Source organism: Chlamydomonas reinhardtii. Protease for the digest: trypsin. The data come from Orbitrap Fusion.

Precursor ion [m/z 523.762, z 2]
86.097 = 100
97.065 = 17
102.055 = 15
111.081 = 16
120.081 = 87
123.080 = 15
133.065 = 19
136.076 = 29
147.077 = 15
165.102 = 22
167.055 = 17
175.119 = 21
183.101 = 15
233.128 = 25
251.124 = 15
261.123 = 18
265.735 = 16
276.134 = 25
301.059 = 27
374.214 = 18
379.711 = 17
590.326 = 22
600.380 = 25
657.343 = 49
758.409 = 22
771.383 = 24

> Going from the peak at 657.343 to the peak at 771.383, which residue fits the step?
The distance between the peaks is 114.040, which fits the residue mass of asparagine (N), 114.043.

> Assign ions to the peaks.
m/z 120.081: immonium F
m/z 175.119: y1
m/z 276.134: b2
m/z 374.214: y4
m/z 657.343: y6
m/z 771.383: y7

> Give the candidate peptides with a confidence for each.
FQNPWAGAR, probability 0.99

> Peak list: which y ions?
y1, y4, y6 and y7.

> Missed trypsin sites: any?
Count: 0.

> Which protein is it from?
Alpha-2-macroglobulin domain-containing protein (CHLRE_16g677205v5, A0A2K3CVV5), residues 1158 to 1166 (shared; other genes: 1).

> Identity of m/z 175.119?
The peak at m/z 175.119 belongs to y1, i.e. the last residue (R), charge 1+.